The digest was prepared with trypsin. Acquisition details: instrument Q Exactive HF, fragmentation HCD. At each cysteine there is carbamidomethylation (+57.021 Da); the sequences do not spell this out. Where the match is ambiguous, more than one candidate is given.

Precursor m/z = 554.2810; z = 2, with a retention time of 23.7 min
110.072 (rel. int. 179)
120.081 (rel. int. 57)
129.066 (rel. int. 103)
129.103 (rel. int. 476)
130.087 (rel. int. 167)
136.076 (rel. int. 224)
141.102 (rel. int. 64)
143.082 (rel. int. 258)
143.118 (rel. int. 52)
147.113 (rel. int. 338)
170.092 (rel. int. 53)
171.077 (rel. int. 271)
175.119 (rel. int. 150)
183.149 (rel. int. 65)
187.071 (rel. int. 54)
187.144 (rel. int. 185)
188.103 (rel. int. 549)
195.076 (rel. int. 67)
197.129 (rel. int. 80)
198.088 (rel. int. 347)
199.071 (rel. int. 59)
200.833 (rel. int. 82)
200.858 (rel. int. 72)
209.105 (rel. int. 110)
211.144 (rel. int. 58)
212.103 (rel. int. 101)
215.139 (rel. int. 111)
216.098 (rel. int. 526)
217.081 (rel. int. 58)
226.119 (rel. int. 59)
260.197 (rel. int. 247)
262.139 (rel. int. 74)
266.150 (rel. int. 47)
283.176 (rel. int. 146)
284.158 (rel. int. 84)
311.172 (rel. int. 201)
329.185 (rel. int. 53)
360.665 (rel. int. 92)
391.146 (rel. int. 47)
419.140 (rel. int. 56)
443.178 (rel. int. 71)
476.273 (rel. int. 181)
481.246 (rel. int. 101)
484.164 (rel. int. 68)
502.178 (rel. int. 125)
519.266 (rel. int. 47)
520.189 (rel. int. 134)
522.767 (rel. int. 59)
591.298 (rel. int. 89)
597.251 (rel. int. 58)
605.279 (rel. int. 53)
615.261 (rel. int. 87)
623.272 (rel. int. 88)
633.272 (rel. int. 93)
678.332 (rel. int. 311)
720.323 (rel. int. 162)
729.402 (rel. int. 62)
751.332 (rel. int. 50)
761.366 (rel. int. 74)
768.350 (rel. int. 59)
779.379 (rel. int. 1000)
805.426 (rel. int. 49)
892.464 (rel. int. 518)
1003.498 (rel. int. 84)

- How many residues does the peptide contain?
  Its length is 10 residues.

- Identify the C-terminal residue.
  Lysine, written K.

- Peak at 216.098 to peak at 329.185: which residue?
  The spacing comes out at 113.087. That corresponds to leucine or isoleucine (L/I), residue mass 113.084.

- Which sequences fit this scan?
  NTITSDSEIK (confidence 99%)

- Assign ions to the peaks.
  [(129.103, "y1-H2O"), (130.087, "y1-NH3"), (147.113, "y1"), (187.144, "int TI-CO"), (188.103, "a2"), (197.129, "int TI-H2O"), (198.088, "b2-H2O"), (199.071, "b2-NH3"), (215.139, "int TI"), (216.098, "b2"), (217.081, "int SE"), (260.197, "y2"), (311.172, "b3-H2O"), (329.185, "b3"), (391.146, "int TSDS"), (419.140, "int SDSE"), (476.273, "y4"), (591.298, "y5"), (615.261, "b6-NH3"), (678.332, "y6"), (761.366, "y7-H2O"), (779.379, "y7"), (892.464, "y8")]

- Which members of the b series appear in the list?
  b2 and b3.

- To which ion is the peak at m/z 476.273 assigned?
  The ion y4 gives the peak at m/z 476.273; it corresponds to the last 4 residues (SEIK), charge 1+.